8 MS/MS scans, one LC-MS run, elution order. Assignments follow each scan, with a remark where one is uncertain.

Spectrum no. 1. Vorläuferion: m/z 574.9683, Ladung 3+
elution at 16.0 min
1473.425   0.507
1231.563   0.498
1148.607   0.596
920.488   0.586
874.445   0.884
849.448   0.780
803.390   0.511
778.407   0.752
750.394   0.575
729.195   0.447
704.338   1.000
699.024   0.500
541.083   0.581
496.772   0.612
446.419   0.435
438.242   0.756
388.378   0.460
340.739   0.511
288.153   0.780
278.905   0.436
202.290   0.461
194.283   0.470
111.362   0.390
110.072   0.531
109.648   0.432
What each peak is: 438.242 -> y_3+ +EQR[Label:13C(6)] | 288.153 -> y_4++ +H | 704.338 -> y_5+ +E | 874.445 -> y_7+ +AV | 778.407 -> b_8+ | 849.448 -> b_9+ +A | 920.488 -> b_10+ +A | 1148.607 -> b_12+ +VE | 110.072 -> imm. H
Best match: R[Label:13C(6)]PASVSSSAAVEHEQR[Label:13C(6)] (0.85)
Mods: a heavy SILAC label on R1 and a heavy SILAC label on R16
Backbone bonds with an ion: 6 of 15
Observed mass: 1721.883 Da

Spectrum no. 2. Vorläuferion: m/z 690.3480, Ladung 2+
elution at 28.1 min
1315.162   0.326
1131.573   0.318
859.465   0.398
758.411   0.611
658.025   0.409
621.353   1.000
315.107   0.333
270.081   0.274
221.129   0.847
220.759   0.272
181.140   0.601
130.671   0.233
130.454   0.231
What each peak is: 181.140 -> y_1+ +R[Label:13C(6)] | 621.353 -> y_5+ | 758.411 -> y_6+ +H | 859.465 -> y_7+ +T | 1131.573 -> y_10+ +SGQ | 221.129 -> a_2+
Best match: TFSGQTHGFVHR[Label:13C(6)] (0.90)
Mods: a heavy SILAC label on R12
Backbone bonds with an ion: 5 of 11
Observed mass: 1378.681 Da

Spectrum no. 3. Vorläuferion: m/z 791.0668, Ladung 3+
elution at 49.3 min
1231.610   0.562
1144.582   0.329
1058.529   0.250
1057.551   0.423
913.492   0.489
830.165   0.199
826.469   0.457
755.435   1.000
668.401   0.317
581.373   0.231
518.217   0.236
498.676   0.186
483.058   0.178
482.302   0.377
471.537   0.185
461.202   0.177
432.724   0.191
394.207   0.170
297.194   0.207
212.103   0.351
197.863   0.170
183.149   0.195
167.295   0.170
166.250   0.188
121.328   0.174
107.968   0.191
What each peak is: 482.302 -> y_4+ | 581.373 -> y_5+ +V | 668.401 -> y_6+ +S | 755.435 -> y_7+ +S | 826.469 -> y_8+ +A | 913.492 -> y_9+ +S | 1057.551 -> y_11+ +GS | 1144.582 -> y_12+ +S | 1231.610 -> y_13+ +S | 461.202 -> b_6+ | 518.217 -> b_7+ +G | 212.103 -> b_3-H2O+
Best match: ASASGSGAQVGGPISSGSSASSVTVTR[Label:13C(6)] (0.90)
Mods: a heavy SILAC label on R27
Backbone bonds with an ion: 11 of 26
Observed mass: 2370.179 Da

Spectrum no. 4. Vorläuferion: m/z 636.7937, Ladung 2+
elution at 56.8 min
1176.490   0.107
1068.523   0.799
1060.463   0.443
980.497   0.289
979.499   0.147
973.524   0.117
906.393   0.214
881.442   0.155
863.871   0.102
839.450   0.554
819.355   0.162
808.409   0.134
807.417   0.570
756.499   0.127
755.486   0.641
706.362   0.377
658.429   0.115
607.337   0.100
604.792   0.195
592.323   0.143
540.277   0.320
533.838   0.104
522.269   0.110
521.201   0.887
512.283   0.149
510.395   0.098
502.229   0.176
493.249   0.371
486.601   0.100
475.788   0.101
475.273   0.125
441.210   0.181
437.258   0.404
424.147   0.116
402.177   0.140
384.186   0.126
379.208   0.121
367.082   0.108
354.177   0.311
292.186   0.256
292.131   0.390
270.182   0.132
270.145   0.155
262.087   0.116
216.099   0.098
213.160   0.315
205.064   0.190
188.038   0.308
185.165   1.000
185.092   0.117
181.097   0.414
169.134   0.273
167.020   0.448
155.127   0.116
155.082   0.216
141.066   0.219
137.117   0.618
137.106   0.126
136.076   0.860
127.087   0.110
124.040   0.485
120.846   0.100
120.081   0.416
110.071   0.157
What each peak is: 379.208 -> y_3+ +FGR | 493.249 -> y_4+ +N | 592.323 -> y_5+ +V | 706.362 -> y_6+ +N | 807.417 -> y_7+ +T | 1068.523 -> y_10+ +GGF | 205.064 -> b_2+ +GM[Oxidation] | 262.087 -> b_3+ +G | 141.066 -> b_2-CH4SO+ | 402.177 -> b_5-CH4SO+ | 604.792 -> precursor-CH4SO++ | 120.081 -> imm. F
Best match: GM[Oxidation]GGFTNVNFGR (0.99)
Mods: oxidation on M2
Backbone bonds with an ion: 7 of 11
Observed mass: 1271.573 Da

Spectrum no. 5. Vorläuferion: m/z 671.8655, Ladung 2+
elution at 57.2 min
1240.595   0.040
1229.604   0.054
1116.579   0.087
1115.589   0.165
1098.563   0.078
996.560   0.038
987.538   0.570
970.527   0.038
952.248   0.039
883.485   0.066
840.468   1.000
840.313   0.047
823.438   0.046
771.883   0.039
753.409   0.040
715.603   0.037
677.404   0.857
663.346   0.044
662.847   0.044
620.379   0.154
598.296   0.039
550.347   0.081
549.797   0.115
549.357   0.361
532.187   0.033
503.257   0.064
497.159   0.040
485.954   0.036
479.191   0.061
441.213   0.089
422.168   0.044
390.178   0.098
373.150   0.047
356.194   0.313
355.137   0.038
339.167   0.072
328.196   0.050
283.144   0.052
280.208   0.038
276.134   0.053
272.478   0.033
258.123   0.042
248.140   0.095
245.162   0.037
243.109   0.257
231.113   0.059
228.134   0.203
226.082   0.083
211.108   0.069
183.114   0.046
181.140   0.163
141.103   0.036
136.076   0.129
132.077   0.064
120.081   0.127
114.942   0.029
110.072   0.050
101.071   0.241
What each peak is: 181.140 -> y_1+ +R[Label:13C(6)] | 280.208 -> y_2+ +V | 620.379 -> y_6+ | 677.404 -> y_7+ +G | 840.468 -> y_8+ +Y | 987.538 -> y_9+ +F | 1115.589 -> y_10+ +Q | 228.134 -> b_2+ +IN | 356.194 -> b_3+ +Q | 503.257 -> b_4+ +F | 823.438 -> y_8-NH3+ | 1098.563 -> y_10-NH3+ | 211.108 -> b_2-NH3+ | 339.167 -> b_3-NH3+ | 328.196 -> a_3+ | 663.346 -> precursor-NH3++ | 243.109 -> NQ internal | 248.140 -> QF-CO internal | 276.134 -> QF internal | 390.178 -> NQF internal | 101.071 -> imm. Q | 120.081 -> imm. F | 136.076 -> imm. Y
Best match: INQFYGAPTAVR[Label:13C(6)] (0.99)
Mods: a heavy SILAC label on R12
Backbone bonds with an ion: 7 of 11
Observed mass: 1341.716 Da

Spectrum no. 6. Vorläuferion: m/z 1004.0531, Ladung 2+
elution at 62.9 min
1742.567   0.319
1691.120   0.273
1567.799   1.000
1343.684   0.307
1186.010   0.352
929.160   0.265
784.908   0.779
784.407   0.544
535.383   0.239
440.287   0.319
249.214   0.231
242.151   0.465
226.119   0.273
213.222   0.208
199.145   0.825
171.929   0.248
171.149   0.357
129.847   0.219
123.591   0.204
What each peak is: 784.407 -> y_17++ | 199.145 -> b_2+ +VV | 440.287 -> b_4+ +LQ | 1567.799 -> b_17+ | 171.149 -> a_2+ | 226.119 -> QP internal | 242.151 -> LQ internal | 784.908 -> y_17++ iso1
Best match: VVLQPQAGSSQGASSGLSVVK[Label:13C(6)15N(2)] (0.60)
Observed mass: 2006.092 Da

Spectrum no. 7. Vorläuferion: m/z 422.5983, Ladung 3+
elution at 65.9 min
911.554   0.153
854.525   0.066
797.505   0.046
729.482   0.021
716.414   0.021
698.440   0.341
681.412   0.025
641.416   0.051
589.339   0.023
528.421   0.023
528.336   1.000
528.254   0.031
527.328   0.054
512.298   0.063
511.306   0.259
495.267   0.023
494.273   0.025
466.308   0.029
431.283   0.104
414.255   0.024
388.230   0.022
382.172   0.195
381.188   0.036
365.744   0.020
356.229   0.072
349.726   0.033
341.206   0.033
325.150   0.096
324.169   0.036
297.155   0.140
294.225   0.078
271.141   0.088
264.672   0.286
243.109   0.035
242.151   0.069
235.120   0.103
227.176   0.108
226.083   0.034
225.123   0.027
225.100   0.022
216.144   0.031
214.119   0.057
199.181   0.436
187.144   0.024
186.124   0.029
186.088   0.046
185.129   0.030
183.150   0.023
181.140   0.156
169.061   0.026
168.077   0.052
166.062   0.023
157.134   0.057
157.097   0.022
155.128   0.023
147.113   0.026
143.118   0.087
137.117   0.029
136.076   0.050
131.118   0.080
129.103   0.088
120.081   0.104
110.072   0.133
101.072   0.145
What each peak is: 181.140 -> y_1+ +R[Label:13C(6)] | 294.225 -> y_2+ +I | 431.283 -> y_3+ +H | 216.144 -> y_3++ | 528.336 -> y_4+ +P | 264.672 -> y_4++ | 641.416 -> y_5+ +I | 698.440 -> y_6+ +G | 349.726 -> y_6++ | 797.505 -> y_7+ +V | 854.525 -> y_8+ +G | 911.554 -> y_9+ +G | 227.176 -> b_2+ +IL | 414.255 -> y_3-NH3+ | 511.306 -> y_4-NH3+ | 681.412 -> y_6-NH3+ | 199.181 -> a_2+ | 129.103 -> GV-CO internal | 157.097 -> GV internal | 186.088 -> QG internal | 214.119 -> GGV internal | 235.120 -> PH internal | 242.151 -> LQ internal | 243.109 -> QGG internal | 271.141 -> GGVG internal | 101.072 -> imm. Q | 110.072 -> imm. H
Best match: ILQGGVGIPHIR[Label:13C(6)] (0.99)
Mods: a heavy SILAC label on R12
Backbone bonds with an ion: 10 of 11
Observed mass: 1264.773 Da

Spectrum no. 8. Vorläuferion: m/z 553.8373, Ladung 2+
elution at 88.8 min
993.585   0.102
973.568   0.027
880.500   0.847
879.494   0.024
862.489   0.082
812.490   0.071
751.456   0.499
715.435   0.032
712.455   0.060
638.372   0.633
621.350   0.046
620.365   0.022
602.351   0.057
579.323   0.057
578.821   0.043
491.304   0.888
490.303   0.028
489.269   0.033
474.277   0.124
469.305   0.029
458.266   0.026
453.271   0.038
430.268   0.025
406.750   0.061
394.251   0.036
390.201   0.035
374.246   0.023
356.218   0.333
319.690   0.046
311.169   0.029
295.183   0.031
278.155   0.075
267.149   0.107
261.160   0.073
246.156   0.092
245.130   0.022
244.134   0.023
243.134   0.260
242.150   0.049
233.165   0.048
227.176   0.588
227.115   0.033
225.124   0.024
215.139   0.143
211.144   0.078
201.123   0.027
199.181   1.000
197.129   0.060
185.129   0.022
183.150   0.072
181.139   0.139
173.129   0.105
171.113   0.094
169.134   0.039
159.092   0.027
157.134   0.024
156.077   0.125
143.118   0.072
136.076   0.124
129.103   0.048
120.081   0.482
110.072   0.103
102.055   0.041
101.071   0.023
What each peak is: 181.139 -> y_1+ +R[Label:13C(6)] | 295.183 -> y_2+ +N | 394.251 -> y_3+ +V | 491.304 -> y_4+ +P | 246.156 -> y_4++ | 638.372 -> y_5+ +F | 319.690 -> y_5++ | 751.456 -> y_6+ +L | 880.500 -> y_7+ +E | 993.585 -> y_8+ +L | 227.176 -> b_2+ +LL | 356.218 -> b_3+ +E | 469.305 -> b_4+ +L | 812.490 -> b_7+ +FPV | 278.155 -> y_2-NH3+ | 474.277 -> y_4-NH3+ | 621.350 -> y_5-NH3+ | 862.489 -> y_7-H2O+ | 199.181 -> a_2+ | 169.134 -> PV-CO internal | 197.129 -> PV internal | 215.139 -> LE-CO internal | 225.124 -> LE-H2O internal | 233.165 -> LF-CO internal | 243.134 -> LE internal | 245.130 -> FP internal | 261.160 -> LF internal | 311.169 -> PVN internal | 390.201 -> ELF internal | 102.055 -> imm. E | 120.081 -> imm. F
Best match: LLELFPVNR[Label:13C(6)] (0.99)
Mods: a heavy SILAC label on R9
Backbone bonds with an ion: 8 of 8
Observed mass: 1105.660 Da

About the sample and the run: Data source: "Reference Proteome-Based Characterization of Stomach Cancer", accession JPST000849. The material is from Homo sapiens. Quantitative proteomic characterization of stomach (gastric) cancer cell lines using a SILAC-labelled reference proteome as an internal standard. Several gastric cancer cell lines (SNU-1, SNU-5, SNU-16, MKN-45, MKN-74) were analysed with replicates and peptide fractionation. The sample: strain: SNU-1; material: cells; health: stomach cancer; fraction: fraction 7. Digest: trypsin. Instrument = Q Exactive; fragmentation = HCD.